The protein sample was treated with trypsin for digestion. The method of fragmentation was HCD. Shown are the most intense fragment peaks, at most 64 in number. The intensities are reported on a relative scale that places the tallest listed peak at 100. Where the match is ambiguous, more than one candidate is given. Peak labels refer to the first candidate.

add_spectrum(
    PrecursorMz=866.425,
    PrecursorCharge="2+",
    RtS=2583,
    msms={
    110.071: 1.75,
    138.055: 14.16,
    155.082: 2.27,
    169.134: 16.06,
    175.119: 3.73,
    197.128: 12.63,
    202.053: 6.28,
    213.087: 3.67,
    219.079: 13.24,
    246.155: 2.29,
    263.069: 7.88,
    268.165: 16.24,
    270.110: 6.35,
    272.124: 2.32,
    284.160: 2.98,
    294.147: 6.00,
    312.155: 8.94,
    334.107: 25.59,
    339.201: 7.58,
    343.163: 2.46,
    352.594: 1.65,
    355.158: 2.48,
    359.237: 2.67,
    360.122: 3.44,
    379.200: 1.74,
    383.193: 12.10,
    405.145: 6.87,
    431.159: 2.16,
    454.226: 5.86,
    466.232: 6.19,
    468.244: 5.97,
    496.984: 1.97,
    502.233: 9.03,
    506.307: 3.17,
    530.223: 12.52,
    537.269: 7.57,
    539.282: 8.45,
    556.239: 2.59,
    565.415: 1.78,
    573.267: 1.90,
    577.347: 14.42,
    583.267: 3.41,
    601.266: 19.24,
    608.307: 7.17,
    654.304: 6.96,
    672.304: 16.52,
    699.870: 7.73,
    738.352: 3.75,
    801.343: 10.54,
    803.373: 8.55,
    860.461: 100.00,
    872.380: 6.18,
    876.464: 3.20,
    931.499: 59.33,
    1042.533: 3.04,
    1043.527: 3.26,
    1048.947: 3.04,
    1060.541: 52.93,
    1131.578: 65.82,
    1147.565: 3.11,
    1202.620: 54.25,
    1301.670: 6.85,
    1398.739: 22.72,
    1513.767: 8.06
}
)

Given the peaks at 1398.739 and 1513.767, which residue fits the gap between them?
Difference 115.028, in line with aspartate (D) (residue mass 115.027).

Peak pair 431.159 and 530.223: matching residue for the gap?
Subtraction gives 99.064, which matches the residue mass of valine (V) (99.068).

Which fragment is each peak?
175.119: y1 +R
246.155: y2 +A
359.237: y3 +L
506.307: y4 +F
577.347: y5 +A
860.461: y8 +PGE
931.499: y9 +A
1060.541: y10 +E
1131.578: y11 +A
1202.620: y12 +A
1301.670: y13 +V
1398.739: y14 +P
699.870: y14++
1513.767: y15 +D
219.079: b2 +AM[+15.9949]
334.107: b3 +D
431.159: b4 +P
530.223: b5 +V
601.266: b6 +A
672.304: b7 +A
801.343: b8 +E
872.380: b9 +A
1042.533: y10-H2O
155.082: b2-CH4SO
270.110: b3-CH4SO
466.232: b5-CH4SO
537.269: b6-CH4SO
608.307: b7-CH4SO
502.233: a5
573.267: a6
169.134: int. PV-CO
197.128: int. PV
213.087: int. DP
263.069: int. M[+15.9949]D
268.165: int. PVA
272.124: int. AAE
312.155: int. DPV
339.201: int. PVAA
343.163: int. AAEA
355.158: int. EAPG
360.122: int. M[+15.9949]DP
383.193: int. DPVA
468.244: int. PVAAE
539.282: int. PVAAEA
1043.527: y10-H2O 13C

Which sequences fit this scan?
AM[+15.9949]DPVAAEAPGEAFLAR (high)

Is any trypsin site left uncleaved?
No missed cleavages.

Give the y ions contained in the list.
y1, y2, y3, y4, y5, y8, y9, y10, y11, y12, y13, y14 and y15.

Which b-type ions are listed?
b2, b3, b4, b5, b6, b7, b8 and b9.